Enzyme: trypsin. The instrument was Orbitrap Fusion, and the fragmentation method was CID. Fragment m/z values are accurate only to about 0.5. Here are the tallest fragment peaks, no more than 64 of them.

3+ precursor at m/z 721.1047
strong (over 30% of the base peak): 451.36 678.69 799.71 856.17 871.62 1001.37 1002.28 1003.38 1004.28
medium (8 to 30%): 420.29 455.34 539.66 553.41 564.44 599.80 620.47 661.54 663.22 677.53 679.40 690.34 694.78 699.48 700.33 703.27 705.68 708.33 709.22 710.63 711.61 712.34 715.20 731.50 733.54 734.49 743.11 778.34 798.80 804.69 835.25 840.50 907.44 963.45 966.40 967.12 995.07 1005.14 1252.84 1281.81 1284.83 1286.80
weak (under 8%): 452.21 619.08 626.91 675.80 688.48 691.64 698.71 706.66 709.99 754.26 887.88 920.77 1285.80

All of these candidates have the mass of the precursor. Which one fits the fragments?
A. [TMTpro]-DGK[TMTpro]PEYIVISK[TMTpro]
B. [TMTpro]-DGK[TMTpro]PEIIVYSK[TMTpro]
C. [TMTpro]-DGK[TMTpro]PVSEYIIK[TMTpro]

C
How many b and y ions does each candidate match? 8 for A, 7 for B and 14 for C.

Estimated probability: 99%
Identified fragments: 420.29 = b1; 451.36 = y1; 452.21 = y1 isotope; 455.34 = b3^2+; 553.41 = b5^2+; 564.44 = y2; 626.91 = y8^2+; 661.54 = b7^2+; 677.53 = y3; 715.20 = prec-H2O^3+; 743.11 = b8^2+; 799.71 = b9^2+; 840.50 = y4; 856.17 = b10^2+; 871.62 = y10^2+; 1252.84 = y8